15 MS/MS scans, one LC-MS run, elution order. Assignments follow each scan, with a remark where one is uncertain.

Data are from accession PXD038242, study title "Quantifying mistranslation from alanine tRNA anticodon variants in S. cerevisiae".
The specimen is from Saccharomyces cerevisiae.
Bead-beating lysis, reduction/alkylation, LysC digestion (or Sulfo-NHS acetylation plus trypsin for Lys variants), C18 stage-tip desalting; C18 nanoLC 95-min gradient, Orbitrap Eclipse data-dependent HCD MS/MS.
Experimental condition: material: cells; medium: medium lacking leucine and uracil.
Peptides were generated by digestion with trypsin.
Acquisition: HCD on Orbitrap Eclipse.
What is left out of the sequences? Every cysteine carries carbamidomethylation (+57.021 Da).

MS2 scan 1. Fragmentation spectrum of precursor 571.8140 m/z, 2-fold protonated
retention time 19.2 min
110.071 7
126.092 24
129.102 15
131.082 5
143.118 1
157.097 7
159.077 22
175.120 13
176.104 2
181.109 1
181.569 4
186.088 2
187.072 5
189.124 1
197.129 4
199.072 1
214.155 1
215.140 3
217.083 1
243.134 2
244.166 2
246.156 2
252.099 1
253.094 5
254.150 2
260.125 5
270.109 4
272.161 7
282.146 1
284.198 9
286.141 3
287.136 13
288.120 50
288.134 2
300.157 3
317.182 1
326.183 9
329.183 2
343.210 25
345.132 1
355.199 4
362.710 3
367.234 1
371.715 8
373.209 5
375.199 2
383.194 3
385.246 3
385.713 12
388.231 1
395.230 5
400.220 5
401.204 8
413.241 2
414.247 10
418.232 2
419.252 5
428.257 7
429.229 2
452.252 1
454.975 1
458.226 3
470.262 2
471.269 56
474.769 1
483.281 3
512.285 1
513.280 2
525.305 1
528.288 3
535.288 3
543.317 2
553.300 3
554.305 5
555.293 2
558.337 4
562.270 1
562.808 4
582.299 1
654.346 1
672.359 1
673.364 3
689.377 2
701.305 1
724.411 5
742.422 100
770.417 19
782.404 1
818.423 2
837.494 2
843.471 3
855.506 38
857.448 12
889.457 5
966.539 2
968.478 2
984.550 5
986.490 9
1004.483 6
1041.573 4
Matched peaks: nothing assigned
Candidate sequences: no peptide assigned

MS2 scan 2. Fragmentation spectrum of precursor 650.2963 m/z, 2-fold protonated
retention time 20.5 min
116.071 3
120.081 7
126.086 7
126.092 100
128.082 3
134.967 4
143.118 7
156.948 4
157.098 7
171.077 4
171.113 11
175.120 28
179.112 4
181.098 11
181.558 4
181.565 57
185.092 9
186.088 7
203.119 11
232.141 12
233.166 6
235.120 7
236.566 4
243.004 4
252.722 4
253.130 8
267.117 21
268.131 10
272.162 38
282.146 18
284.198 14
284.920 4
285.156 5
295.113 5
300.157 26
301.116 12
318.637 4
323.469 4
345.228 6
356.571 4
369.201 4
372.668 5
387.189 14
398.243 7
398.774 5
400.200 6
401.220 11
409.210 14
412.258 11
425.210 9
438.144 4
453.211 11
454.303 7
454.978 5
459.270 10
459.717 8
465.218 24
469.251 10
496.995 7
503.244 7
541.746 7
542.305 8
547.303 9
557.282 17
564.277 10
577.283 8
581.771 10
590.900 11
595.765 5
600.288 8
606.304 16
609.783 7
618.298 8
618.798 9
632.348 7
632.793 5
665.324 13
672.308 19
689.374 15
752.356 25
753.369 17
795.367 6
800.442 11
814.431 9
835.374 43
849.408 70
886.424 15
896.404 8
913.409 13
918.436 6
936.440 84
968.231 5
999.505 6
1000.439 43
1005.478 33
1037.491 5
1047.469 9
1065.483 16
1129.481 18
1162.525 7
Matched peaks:
- 175.120: y1
- 345.228: y2
- 459.270: y3
- 606.304: y4
- 753.369: y5
- 913.409: y6
- 1000.439: y7
- 1129.481: y8
- 300.157: b2
- 387.189: b3
- 542.305: y4-CH4SO
- 689.374: y5-CH4SO
- 849.408: y6-CH4SO
- 936.440: y7-CH4SO
- 1065.483: y8-CH4SO
- 282.146: b2-H2O
- 143.118: a1
- 272.162: a2
- 618.298: p-CH4SO 2+
- 120.081: imm. F
- 126.092: imm. K(ac)-NH3
- 618.798: p-CH4SO 2+ isotope
Candidate sequences:
1) K[Acetyl]ESCFM[Oxidation]NK[Acetyl]R (0.90)

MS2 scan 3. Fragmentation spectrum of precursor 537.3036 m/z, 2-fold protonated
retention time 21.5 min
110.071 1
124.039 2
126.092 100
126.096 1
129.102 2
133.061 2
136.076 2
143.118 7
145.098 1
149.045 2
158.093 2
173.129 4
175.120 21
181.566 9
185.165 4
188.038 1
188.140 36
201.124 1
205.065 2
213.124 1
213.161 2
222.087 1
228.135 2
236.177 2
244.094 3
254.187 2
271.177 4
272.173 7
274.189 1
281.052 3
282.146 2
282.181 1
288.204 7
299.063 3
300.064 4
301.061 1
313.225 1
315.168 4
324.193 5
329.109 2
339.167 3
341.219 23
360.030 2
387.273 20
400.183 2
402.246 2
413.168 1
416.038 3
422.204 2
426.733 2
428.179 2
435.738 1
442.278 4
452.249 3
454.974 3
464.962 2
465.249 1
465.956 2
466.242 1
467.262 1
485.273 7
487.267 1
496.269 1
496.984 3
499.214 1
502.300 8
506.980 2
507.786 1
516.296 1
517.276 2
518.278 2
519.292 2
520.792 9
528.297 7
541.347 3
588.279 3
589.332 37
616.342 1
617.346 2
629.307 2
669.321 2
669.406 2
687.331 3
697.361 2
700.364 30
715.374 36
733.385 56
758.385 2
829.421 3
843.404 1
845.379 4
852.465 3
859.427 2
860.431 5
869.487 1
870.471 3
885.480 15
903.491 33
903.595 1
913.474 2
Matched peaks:
- 175.120: y1
- 288.204: y2
- 387.273: y3
- 502.300: y4
- 589.332: y5
- 485.273: b3
- 687.331: b5
- 158.093: y1-NH3
- 271.177: y2-NH3
- 700.364: y6-NH3
- 467.262: b3-H2O
- 669.321: b5-H2O
- 201.124: a1
- 528.297: p-H2O 2+
Candidate sequences:
1) K[Succinyl]KQSDVLR (0.45)
2) KK[Succinyl]QSDVLR (0.40)

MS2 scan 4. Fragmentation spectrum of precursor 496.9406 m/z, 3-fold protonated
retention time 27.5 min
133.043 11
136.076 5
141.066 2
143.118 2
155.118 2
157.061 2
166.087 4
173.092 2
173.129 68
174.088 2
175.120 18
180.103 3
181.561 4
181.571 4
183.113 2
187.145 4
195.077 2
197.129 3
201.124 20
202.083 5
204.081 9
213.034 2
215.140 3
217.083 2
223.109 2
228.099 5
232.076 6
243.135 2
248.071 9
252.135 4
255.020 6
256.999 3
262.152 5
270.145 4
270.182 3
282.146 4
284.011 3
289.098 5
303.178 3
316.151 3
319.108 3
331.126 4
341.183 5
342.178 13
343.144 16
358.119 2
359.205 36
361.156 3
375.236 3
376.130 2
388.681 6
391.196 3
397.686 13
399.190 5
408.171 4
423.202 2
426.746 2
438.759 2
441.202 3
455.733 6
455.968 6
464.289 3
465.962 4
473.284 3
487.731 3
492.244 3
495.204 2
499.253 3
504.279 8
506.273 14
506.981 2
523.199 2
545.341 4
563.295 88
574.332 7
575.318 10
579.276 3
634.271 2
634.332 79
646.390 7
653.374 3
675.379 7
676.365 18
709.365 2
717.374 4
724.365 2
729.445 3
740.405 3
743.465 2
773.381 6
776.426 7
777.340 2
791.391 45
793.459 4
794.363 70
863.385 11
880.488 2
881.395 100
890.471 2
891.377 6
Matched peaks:
- 175.120: y1
- 303.178: y2
- 473.284: y3
- 574.332: y4
- 675.379: y5
- 776.426: y6
- 202.083: b2
- 331.126: b3
- 174.088: a2
- 143.118: imm. K(ac)
Candidate sequences:
1) SNEIVK[Acetyl]TTTK[Acetyl]QR (0.35)

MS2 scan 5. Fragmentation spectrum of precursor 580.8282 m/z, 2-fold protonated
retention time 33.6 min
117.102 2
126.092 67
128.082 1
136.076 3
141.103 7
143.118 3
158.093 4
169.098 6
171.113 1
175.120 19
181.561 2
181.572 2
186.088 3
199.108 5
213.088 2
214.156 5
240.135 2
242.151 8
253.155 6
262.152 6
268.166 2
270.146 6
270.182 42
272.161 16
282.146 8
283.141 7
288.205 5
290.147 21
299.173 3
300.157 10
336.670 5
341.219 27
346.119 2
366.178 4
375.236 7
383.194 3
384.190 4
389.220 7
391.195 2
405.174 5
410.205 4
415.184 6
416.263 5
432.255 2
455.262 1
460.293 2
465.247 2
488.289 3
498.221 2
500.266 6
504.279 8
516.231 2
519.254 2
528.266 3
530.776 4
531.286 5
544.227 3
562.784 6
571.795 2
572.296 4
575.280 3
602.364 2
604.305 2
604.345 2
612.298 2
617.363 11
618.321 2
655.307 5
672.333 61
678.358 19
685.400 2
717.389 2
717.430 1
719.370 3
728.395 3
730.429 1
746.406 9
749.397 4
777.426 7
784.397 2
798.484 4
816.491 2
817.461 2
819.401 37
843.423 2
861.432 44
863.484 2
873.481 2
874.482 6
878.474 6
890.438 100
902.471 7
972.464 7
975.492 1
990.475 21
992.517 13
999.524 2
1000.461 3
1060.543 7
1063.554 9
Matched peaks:
- 175.120: y1
- 262.152: y2
- 432.255: y3
- 602.364: y4
- 749.397: y5
- 488.289: y7 2+
- 186.088: b2
- 299.173: b3
- 685.400: y5-CH4SO
- 798.484: y6-CH4SO
- 282.146: b3-NH3
- 158.093: a2
- 126.092: imm. K(ac)-NH3
- 143.118: imm. K(ac)
Candidate sequences:
1) NALLM[Oxidation]K[Acetyl]K[Acetyl]SR (0.40)

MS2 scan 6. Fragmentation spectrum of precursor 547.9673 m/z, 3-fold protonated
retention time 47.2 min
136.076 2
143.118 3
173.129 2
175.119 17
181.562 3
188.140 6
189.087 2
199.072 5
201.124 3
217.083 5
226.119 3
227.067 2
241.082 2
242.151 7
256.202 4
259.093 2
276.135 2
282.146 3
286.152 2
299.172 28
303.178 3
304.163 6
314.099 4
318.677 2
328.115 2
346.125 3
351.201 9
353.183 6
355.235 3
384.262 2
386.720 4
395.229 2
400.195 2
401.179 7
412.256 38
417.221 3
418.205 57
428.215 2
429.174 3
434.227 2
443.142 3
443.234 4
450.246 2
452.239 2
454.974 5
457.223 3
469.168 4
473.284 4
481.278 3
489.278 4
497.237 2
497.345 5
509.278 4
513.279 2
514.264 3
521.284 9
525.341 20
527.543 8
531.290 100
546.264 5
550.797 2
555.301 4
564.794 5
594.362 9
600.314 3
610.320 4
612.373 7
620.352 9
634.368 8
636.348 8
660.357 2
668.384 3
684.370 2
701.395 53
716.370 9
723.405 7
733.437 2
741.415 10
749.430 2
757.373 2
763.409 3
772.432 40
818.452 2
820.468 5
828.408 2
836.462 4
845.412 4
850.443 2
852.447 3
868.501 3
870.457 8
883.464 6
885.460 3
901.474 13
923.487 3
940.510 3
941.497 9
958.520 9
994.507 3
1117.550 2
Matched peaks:
- 175.119: y1
- 304.163: y2
- 418.205: y3
- 531.290: y4
- 701.395: y5
- 351.201: y5 2+
- 772.432: y6
- 386.720: y6 2+
- 901.474: y7
- 1117.550: y9
- 299.172: b2
- 412.256: b3
- 525.341: b4
- 612.373: b5
- 741.415: b6
- 870.457: b7
- 941.497: b8
- 286.152: y2-H2O
- 400.195: y3-H2O
- 401.179: y3-NH3
- 513.279: y4-H2O
- 514.264: y4-NH3
- 684.370: y5-NH3
- 883.464: y7-H2O
- 282.146: b2-NH3
- 395.229: b3-NH3
- 594.362: b5-H2O
- 723.405: b6-H2O
- 852.447: b7-H2O
- 923.487: b8-H2O
- 143.118: a1
- 384.262: a3
- 497.345: a4
- 173.129: internal-LS-CO
- 189.087: internal-SE-CO
- 199.072: internal-SE-H2O
- 201.124: internal-LS
- 217.083: internal-SE
- 241.082: internal-EE-H2O
- 242.151: internal-QL
- 259.093: internal-EE
- 328.115: internal-SEE-H2O
- 346.125: internal-SEE
- 355.235: internal-QLL
Candidate sequences:
1) K[Acetyl]QLLSEEAK[Acetyl]INER (0.90)

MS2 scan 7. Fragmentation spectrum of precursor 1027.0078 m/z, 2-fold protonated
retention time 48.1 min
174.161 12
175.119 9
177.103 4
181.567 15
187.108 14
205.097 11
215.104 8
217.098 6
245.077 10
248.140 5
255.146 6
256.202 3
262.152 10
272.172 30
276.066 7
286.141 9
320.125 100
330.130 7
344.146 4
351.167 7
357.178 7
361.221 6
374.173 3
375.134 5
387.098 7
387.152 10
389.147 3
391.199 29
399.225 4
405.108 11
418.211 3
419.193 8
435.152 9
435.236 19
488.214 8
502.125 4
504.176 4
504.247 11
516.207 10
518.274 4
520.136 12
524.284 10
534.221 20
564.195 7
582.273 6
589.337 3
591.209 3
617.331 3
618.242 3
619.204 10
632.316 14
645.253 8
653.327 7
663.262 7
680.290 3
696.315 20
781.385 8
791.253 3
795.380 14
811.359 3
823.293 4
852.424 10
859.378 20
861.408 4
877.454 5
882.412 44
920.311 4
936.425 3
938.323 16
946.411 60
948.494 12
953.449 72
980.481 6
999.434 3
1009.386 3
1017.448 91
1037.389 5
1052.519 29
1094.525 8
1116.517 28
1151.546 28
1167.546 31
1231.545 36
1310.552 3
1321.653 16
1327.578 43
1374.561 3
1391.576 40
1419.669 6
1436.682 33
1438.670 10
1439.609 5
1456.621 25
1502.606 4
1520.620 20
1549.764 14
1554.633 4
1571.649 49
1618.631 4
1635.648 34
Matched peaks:
- 175.119: y1
- 262.152: y2
- 361.221: y3
- 524.284: y4
- 653.327: y5
- 781.385: y6
- 852.424: y7
- 980.481: y8
- 1094.525: y9
- 1151.546: y10
- 1321.653: y11
- 1436.682: y12
- 1549.764: y13
- 504.247: b4
- 617.331: b5
- 589.337: a5
Candidate sequences:
1) FADK[Acetyl]IDK[Acetyl]GNQAQEYVSR (0.40)

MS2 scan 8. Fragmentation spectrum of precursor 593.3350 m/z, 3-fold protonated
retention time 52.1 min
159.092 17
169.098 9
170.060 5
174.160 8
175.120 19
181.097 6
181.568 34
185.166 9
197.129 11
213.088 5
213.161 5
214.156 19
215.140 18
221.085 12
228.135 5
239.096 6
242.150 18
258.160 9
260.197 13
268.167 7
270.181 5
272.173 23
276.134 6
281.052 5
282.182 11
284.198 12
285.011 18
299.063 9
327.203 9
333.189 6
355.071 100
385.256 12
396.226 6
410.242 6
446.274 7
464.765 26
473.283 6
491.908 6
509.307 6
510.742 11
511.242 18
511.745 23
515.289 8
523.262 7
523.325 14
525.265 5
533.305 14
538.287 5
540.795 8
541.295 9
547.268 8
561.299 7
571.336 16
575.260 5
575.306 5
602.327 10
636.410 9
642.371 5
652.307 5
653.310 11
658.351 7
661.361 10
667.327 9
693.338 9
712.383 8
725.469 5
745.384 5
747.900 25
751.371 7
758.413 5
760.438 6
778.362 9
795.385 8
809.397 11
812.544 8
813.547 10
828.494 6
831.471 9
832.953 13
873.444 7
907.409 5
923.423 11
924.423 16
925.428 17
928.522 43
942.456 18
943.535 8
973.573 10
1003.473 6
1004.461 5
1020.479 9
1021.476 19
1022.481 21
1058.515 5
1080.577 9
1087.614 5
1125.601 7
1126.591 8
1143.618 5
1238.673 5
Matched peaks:
- 175.120: y1
- 473.283: y3
- 828.494: y6
- 1080.577: y8
- 540.795: y8 2+
- 712.383: y11 2+
- 747.900: y12 2+
- 832.953: y13 2+
- 284.198: b2
- 541.295: y8 2+ isotope
Candidate sequences:
1) LK[Acetyl]ATLEHDLEIK[Acetyl]QR (0.40)

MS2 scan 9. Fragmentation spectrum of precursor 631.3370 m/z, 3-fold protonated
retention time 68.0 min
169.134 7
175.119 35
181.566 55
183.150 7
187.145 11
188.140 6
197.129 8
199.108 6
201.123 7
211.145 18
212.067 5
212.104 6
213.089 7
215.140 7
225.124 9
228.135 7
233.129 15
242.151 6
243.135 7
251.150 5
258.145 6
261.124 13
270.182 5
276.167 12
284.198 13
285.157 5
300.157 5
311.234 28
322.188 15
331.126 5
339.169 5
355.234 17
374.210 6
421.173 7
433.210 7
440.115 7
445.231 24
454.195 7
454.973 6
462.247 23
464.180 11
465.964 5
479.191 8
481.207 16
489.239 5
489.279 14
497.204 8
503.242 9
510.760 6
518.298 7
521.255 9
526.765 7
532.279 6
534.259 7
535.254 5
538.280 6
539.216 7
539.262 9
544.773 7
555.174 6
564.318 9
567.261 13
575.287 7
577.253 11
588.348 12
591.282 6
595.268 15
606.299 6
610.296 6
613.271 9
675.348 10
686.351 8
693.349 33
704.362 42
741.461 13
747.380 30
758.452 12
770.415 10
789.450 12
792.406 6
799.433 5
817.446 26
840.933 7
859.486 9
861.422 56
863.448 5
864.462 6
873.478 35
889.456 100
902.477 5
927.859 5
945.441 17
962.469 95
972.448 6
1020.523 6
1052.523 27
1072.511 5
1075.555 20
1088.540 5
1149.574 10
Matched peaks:
- 175.119: y1
- 276.167: y2
- 462.247: y3
- 747.380: y5
- 861.422: y6
- 962.469: y7
- 1075.555: y8
- 538.280: y8 2+
- 284.198: b2
- 355.234: b3
- 518.298: b4
- 704.362: b6
- 817.446: b7
- 945.441: y7-NH3
- 686.351: b6-H2O
- 799.433: b7-H2O
- 789.450: a7
- 300.157: internal-GEL
- 331.126: internal-TND
- 421.173: internal-AYGE
Candidate sequences:
1) LK[Acetyl]AYGELITNDK[Acetyl]WTR (0.90)

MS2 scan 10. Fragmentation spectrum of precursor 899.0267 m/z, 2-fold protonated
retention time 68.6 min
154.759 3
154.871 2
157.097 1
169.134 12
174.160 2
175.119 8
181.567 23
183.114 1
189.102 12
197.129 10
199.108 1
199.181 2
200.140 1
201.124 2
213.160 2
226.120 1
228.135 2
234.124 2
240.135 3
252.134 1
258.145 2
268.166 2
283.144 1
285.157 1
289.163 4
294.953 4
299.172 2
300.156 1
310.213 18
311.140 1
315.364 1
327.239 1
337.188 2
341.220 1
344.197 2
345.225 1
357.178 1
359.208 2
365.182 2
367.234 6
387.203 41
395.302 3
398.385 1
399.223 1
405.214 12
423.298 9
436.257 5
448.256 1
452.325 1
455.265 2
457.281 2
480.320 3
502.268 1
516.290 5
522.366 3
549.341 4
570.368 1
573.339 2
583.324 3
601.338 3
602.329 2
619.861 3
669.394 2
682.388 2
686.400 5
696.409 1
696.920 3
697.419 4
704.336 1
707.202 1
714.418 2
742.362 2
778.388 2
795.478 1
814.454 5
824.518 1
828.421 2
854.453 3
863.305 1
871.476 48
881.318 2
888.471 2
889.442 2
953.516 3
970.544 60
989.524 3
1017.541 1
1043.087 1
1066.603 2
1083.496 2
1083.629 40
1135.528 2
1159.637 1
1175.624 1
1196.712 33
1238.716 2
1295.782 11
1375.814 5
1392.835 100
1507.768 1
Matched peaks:
- 175.119: y1
- 289.163: y2
- 516.290: y4
- 686.400: y5
- 814.454: y6
- 871.476: y7
- 970.544: y8
- 1083.629: y9
- 1196.712: y10
- 1295.782: y11
- 1392.835: y12
- 696.920: y12 2+
- 405.214: b3
- 502.268: b4
- 601.338: b5
- 714.418: b6
- 854.453: y7-NH3
- 953.516: y8-NH3
- 1066.603: y9-NH3
- 1375.814: y12-NH3
- 387.203: b3-H2O
- 583.324: b5-H2O
- 696.409: b6-H2O
- 573.339: a5
- 157.097: internal-VG
- 169.134: internal-PV-CO
- 197.129: internal-PV
- 200.140: internal-NL-CO
- 213.160: internal-VL
- 228.135: internal-NL
- 240.135: internal-SK[Acetyl]-H2O
- 258.145: internal-SK[Acetyl]
- 268.166: internal-K[Acetyl]P
- 285.157: internal-K[Acetyl]N
- 299.172: internal-QK[Acetyl]
- 310.213: internal-PVL
- 367.234: internal-K[Acetyl]PV
- 423.298: internal-PVLI
- 455.265: internal-VGQK[Acetyl]
- 480.320: internal-K[Acetyl]PVL
- 522.366: internal-PVLIV
- 697.419: y12 2+ isotope
Candidate sequences:
1) FSK[Acetyl]PVLIVGQK[Acetyl]NLNR (0.90)

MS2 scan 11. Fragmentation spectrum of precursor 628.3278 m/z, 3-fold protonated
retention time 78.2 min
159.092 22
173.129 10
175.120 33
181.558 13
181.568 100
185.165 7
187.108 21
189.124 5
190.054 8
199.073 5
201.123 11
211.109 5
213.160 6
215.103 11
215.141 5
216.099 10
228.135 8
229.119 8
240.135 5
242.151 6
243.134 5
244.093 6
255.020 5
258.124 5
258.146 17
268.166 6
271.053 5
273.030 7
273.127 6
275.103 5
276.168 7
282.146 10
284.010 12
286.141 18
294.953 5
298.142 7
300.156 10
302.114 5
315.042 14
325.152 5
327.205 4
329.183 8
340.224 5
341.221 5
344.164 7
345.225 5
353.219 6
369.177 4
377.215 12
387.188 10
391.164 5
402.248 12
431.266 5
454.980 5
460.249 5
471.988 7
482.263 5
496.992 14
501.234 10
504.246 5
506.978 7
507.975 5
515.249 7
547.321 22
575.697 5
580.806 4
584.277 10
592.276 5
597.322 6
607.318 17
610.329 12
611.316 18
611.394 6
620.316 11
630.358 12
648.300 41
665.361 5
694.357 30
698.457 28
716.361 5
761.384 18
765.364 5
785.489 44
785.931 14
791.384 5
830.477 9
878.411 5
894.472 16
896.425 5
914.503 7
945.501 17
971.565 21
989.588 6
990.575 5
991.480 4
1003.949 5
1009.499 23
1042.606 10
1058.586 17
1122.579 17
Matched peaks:
- 175.120: y1
- 276.168: y2
- 377.215: y3
- 547.321: y4
- 694.357: y5
- 894.472: y7
- 1009.499: y8
- 1122.579: y9
- 258.146: b2
- 387.188: b3
- 501.234: b4
- 648.300: b5
- 761.384: b6
- 630.358: y5-CH4SO
- 830.477: y7-CH4SO
- 945.501: y8-CH4SO
- 1058.586: y9-CH4SO
- 240.135: b2-H2O
- 369.177: b3-H2O
- 391.164: internal-ENF
- 504.246: internal-ENFI
Candidate sequences:
1) SK[Acetyl]ENFILDSLM[Oxidation]K[Acetyl]TTR (0.85)

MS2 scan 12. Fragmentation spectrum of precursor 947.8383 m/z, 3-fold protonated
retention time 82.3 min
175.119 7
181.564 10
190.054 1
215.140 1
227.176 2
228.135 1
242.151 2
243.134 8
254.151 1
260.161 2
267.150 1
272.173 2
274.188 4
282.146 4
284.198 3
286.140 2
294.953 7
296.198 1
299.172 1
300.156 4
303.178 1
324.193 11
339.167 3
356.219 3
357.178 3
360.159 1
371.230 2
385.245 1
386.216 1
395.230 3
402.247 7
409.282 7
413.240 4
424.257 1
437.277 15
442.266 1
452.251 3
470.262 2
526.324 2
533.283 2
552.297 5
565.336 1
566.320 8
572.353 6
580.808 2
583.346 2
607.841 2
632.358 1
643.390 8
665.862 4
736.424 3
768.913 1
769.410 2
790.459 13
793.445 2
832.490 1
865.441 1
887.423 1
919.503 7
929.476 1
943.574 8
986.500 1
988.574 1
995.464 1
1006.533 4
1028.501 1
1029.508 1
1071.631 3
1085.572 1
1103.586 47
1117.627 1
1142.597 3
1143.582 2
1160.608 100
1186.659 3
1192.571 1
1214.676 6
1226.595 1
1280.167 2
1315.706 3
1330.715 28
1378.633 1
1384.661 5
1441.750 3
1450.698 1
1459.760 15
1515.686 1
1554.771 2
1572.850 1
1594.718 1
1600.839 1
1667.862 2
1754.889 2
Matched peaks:
- 175.119: y1
- 272.173: y2
- 386.216: y3
- 533.283: y4
- 632.358: y5
- 769.410: y6
- 1226.595: y10
- 1384.661: y12
- 1554.771: y13
- 1667.862: y14
- 1754.889: y15
- 284.198: b2
- 371.230: b3
- 442.266: b4
- 424.257: b4-H2O
Candidate sequences:
1) LK[Acetyl]SALLSNFASLK[Acetyl]GTDNEVHVFNPR (0.40)

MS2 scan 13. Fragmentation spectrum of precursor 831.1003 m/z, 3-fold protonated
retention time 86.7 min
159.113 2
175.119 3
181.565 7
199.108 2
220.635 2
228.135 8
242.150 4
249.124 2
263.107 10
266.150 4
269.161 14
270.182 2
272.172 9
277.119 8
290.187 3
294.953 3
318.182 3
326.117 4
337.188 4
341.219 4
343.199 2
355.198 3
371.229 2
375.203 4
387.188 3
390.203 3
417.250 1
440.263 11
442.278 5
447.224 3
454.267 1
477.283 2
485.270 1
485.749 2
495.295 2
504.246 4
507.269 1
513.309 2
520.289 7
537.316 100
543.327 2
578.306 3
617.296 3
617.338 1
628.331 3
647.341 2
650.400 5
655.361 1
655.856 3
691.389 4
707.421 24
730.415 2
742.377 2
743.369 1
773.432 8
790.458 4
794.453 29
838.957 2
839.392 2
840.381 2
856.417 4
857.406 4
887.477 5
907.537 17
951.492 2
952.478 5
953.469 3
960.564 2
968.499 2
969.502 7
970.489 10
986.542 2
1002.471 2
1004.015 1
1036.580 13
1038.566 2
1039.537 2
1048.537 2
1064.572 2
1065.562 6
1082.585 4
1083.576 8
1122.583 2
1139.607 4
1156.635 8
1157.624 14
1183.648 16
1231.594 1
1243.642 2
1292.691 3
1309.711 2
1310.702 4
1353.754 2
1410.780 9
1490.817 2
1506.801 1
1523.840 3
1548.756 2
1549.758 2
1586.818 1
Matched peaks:
- 175.119: y1
- 507.269: y4
- 578.306: y5
- 691.389: y6
- 790.458: y7
- 960.564: y8
- 1002.471: b8
- 773.432: y7-NH3
Candidate sequences:
1) HLPSYQEFPDK[Acetyl]FK[Acetyl]VIAAFNR (0.35)

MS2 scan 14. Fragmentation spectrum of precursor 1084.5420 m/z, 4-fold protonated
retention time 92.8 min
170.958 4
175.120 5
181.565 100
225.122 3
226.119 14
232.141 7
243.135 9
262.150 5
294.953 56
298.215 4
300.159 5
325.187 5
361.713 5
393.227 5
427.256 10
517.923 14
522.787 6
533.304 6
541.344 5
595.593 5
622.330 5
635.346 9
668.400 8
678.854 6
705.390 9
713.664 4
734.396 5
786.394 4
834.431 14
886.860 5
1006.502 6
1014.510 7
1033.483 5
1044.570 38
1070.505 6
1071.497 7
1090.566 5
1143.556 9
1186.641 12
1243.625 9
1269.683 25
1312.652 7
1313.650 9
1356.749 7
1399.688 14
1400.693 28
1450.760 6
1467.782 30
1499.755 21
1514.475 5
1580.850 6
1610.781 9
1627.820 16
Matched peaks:
- 175.120: y1
- 262.150: y2
- 533.304: y5
- 705.390: y7
- 834.431: y8
- 1044.570: y10
- 522.787: y10 2+
- 1269.683: y12
- 635.346: y12 2+
- 1467.782: y14
- 734.396: y14 2+
- 1580.850: y15
- 1033.483: b9
- 1243.625: b11
- 1450.760: y14-NH3
Candidate sequences:
1) IYSPLTNEDPLLSSTFISENDSNSELPTPQPIETAASISR as its M+1 isotope (0.85)

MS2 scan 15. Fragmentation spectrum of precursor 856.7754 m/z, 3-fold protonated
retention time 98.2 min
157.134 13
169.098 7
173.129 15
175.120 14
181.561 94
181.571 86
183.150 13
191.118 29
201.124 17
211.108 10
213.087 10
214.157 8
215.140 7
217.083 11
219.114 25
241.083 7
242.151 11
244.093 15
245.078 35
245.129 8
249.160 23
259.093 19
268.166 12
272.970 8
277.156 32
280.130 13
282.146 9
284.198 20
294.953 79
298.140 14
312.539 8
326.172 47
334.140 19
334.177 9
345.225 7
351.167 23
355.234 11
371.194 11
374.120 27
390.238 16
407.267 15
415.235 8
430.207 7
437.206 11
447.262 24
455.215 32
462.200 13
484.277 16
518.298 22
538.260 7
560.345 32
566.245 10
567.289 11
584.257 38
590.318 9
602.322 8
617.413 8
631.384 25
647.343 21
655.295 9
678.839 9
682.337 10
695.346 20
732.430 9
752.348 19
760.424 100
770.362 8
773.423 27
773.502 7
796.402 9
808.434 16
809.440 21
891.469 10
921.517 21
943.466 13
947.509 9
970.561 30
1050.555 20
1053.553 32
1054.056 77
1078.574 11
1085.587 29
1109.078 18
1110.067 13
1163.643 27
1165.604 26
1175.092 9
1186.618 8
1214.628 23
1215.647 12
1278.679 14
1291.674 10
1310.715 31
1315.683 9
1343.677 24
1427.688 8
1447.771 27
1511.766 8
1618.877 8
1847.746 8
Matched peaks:
- 175.120: y1
- 567.289: y4
- 695.346: y5
- 808.434: y6
- 921.517: y7
- 1050.555: y8
- 1163.643: y9
- 1310.715: y10
- 1447.771: y11
- 809.440: y12 2+
- 947.509: y14 2+
- 1053.553: y16 2+
- 1175.092: y18 2+
- 219.114: b2
- 334.140: b3
- 462.200: b4
- 647.343: y10-NH3 2+
- 1109.078: y17-NH3 2+
- 191.118: a2
- 1054.056: y16 2+ isotope
Candidate sequences:
1) FADQPDIYK[Acetyl]HFLEILQTYQR as its M+1 isotope (0.99)